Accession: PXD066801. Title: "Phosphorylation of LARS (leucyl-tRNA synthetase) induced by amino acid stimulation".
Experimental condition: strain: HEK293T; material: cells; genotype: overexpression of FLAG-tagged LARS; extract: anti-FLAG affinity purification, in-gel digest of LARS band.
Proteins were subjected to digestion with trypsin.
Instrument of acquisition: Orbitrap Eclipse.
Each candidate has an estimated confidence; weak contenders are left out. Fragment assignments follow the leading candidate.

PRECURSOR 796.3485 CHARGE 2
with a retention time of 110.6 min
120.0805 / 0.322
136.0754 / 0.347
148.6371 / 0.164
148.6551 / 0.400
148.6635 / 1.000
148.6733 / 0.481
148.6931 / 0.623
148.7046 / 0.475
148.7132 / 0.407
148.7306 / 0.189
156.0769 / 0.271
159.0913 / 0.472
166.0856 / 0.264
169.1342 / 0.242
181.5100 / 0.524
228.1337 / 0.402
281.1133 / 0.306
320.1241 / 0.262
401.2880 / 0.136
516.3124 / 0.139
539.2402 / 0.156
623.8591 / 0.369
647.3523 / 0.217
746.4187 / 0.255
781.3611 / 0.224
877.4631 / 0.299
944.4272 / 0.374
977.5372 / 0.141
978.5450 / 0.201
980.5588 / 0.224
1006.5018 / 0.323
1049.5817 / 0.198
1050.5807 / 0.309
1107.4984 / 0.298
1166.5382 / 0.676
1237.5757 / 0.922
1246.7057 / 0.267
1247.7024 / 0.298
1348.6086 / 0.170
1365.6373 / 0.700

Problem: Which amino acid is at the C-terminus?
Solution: Phenylalanine, symbol F.

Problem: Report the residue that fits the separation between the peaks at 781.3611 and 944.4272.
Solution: The observed gap, 163.0661, agrees with the residue mass of tyrosine (Y), 163.0633.

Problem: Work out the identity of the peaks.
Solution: 120.08: imm(F), 136.08: imm(Y), 166.09: y1+, 281.11: y2+, 320.12: y3-H2O+, 539.24: b4+, 781.36: b6+, 944.43: b7+, 1107.50: b8+

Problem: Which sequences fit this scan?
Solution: IC(+57.02)HQIEYYFGDF
Estimated confidence: high, 99%

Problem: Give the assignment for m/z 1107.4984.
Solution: You are looking at b8+ at m/z 1107.4984, which corresponds to the first 8 residues (ICHQIEYY), charge 1+.

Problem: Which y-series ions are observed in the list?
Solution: y1 and y2.